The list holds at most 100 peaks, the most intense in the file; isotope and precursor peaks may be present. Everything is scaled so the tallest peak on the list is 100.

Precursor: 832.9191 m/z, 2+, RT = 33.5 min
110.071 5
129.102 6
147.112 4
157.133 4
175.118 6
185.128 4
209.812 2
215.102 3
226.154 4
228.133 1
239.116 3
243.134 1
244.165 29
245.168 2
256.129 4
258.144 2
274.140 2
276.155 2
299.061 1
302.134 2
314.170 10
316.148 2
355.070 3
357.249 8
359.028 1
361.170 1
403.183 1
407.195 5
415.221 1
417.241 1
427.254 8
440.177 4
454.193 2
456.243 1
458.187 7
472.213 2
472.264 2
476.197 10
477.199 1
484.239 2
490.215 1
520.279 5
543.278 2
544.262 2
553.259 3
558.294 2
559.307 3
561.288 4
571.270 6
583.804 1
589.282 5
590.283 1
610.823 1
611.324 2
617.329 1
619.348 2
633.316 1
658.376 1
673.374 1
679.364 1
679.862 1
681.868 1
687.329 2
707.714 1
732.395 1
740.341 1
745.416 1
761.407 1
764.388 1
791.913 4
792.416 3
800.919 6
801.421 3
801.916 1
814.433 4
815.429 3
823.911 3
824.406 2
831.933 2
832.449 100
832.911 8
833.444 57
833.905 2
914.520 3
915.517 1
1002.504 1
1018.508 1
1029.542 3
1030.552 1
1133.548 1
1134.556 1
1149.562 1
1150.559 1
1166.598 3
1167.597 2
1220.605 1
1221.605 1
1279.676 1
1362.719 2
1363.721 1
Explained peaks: 110.071: imm. H, 175.118: y1, 239.116: b2, 583.804: y9 2+, 673.374: y5, 764.388: y12 2+, 800.919: p-CH4SO 2+, 801.421: p-CH4SO 2+ isotope, 801.916: p-CH4SO 2+ 2nd isotope, 823.911: p-H2O 2+, 824.406: p-H2O 2+ isotope, 832.911: p 2+, 914.520: y7, 915.517: y7 isotope, 1029.542: y8, 1030.552: y8 isotope, 1149.562: y9-NH3, 1150.559: y9-NH3 isotope, 1166.598: y9, 1167.597: y9 isotope, 1279.676: y10, 1362.719: y11-CH4SO, 1363.721: y11-CH4SO isotope
Leading candidate: HTM(+15.99)IHDQITHLFR [0.90]
Calculated mass: 1663.8253 Da
Intensity explained: 14%
Precursor neutral mass: 1663.824 Da
Order not shown by the fragments: Q7-I8, T9-F12

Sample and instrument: enzyme=trypsin. Acquired on Q Exactive HF.